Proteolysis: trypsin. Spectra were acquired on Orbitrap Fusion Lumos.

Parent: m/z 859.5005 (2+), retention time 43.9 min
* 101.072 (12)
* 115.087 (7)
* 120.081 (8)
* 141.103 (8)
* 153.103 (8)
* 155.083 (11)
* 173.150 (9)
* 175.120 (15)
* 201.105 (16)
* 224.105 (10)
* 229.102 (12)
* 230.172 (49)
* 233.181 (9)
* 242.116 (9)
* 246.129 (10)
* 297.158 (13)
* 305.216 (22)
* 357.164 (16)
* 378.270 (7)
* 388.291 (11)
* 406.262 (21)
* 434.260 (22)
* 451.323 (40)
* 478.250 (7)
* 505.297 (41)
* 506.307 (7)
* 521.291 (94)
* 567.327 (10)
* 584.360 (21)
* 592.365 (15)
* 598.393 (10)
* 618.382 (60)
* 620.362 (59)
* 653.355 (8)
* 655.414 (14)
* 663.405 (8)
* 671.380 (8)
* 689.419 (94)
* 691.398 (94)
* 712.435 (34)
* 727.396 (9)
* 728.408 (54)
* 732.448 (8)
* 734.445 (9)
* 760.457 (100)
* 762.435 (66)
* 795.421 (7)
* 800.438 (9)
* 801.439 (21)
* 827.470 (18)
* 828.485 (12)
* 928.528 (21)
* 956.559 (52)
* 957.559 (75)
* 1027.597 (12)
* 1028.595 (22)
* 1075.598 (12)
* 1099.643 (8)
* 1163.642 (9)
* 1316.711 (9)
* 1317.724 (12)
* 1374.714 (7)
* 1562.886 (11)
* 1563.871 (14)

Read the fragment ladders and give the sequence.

A neutral mass of 1716.986 Da follows from the precursor at m/z 859.5005 with charge 2+.

Stepping through the y ions from the C-terminus, beginning from water plus a proton (19.018):
y1 451.323: +432.305 = K(+304.21)
y2 598.393: +147.070 = F
y3 655.414: +57.021 = G
y4 712.435: +57.021 = G
y6 956.559: +244.124 = possibly F + P, or L/I + M (order not shown)
y7 1027.597: +71.038 = A
MH+ minus the last y ion: 690.40 = a gap that this step does not resolve

b series from the N-terminal end, starting value H+ (1.007):
b1 406.262: +405.255 = T with the terminal +304.21
b2 521.291: +115.029 = D
b3 620.362: +99.071 = V
b4 691.398: +71.036 = A
b5 762.435: +71.037 = A

So far the sequence reads [TMTpro]-TDVAA<244.124>GGFK[TMTpro], with masses in place of the unread parts.

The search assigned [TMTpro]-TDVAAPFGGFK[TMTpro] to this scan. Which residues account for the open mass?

244.124 Da is PF, whose residues add up to 244.121.
Total: 1716.970 Da calculated, 1716.986 Da from the precursor.

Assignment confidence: 0.90
Peak assignments:
* 120.081 = Imm-F
* 305.216 = tag ion
* 378.270 = a(1)
* 406.262 = b(1)
* 451.323 = y(1)
* 521.291 = b(2)
* 592.365 = a(3)
* 598.393 = y(2)
* 620.362 = b(3)
* 655.414 = y(3)
* 663.405 = a(4)
* 691.398 = b(4)
* 712.435 = y(4)
* 734.445 = a(5)
* 762.435 = b(5)
* 956.559 = y(6)
* 1027.597 = y(7)
Apparently also in the isolation window: [TMTpro]-EALAAPMQSGPGSFTVGSPAQLR, charge 3, m/z 859.45; its peaks: y(1) 175.120, b(2) 505.297, y(5) 584.360, b(3) 618.382, b(4) 689.419, y(7) 728.408, b(5) 760.457, y(9) 928.528, y(10) 1075.598, y(13) 1316.711